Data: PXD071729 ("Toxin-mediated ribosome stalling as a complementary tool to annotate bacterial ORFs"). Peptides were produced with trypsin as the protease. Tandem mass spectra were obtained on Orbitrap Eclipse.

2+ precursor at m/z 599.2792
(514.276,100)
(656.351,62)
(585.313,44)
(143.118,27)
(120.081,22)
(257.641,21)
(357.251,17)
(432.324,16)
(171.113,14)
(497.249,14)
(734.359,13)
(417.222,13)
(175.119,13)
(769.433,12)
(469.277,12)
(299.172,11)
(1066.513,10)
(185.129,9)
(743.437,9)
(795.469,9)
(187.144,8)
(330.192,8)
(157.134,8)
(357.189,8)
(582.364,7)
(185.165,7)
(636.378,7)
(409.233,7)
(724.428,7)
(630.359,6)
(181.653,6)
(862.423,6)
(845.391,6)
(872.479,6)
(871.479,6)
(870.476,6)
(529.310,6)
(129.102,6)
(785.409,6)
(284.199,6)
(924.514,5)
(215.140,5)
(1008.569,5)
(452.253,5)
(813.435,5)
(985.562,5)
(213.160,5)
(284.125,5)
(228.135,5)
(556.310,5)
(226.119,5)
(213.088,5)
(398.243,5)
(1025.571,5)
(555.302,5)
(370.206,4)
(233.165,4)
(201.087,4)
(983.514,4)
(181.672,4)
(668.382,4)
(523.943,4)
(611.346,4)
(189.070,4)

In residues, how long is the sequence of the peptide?
The peptide is 10 residues long.

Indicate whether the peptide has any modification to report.
No reportable modification.

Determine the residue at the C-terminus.
K, that is, lysine.

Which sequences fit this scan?
1) MGFQMMDPLK [confident]

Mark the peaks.
mz,ion
357.251,y3
734.359,y6
862.423,y7
1066.513,y9
189.070,b2
129.102,y1-H2O
585.313,y5-H2O
845.391,y7-NH3
120.081,F immonium
Looks chimeric with: AVLNAIAAAETLAAPGANR [z=3] - b2 171.113, y1 175.119, b3 284.199, b4 398.243, y4 417.222, b5 469.277, y5 514.276, b6 582.364, y7 656.351, y8 769.433, b10 924.514, b11 1025.571